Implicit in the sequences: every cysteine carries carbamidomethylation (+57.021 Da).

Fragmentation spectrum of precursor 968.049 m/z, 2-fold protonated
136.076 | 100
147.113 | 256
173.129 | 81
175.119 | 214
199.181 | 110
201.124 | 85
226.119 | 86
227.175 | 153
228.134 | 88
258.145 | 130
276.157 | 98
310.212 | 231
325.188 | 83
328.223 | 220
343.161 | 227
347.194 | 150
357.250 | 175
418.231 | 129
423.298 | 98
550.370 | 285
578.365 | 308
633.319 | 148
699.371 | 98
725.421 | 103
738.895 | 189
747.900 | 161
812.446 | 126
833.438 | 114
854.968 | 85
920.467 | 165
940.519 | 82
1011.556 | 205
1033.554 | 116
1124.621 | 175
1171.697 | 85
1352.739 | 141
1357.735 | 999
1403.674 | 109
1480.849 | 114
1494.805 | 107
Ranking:
  ILTIHPQVLSSLSQAAEK (prob. 99%)
Chemical formula: C86H147N23O27
Calculated monoisotopic mass: 1934.0837 Da
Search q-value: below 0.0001
Protein: E3 ubiquitin-protein ligase RNF213 (Rnf213, E9Q555)
Species: Mus musculus
Measured neutral mass: 1934.083 Da
Stretches of unproven order: P6-V8, S11-L12, S13-Q14
Interpreted peaks:
| m/z | ion |
|---|---|
| 1357.735 | y13 |
| 578.365 | b5 |
| 550.370 | a5 |
| 147.113 | y1 |
| 310.212 | b3-H2O |
| 328.223 | b3 |
| 738.895 | y14-H2O++ |
| 920.467 | y9 |
| 747.900 | y14++ |
| 227.175 | b2 |
| 347.194 | y3 |
| 633.319 | y6 |
| 258.145 | y2-H2O |
| 418.231 | y4 |
| 1033.554 | y10 |
| 833.438 | y8 |
| 199.181 | a2 |
| 1494.805 | y14 |
| 276.157 | y2 |
| 423.298 | b4-H2O |
| 228.134 | internal-QV |
| 226.119 | internal-PQ |
| 201.124 | internal-LS |
| 1171.697 | b11-H2O |
| 854.968 | y16++ |
| 325.188 | internal-PQV |
| 173.129 | internal-LS-CO |

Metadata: The analysed material came from Mus musculus. Recorded for this sample: genotype: wild type. Proteolysis: trypsin. Dissociation method: HCD.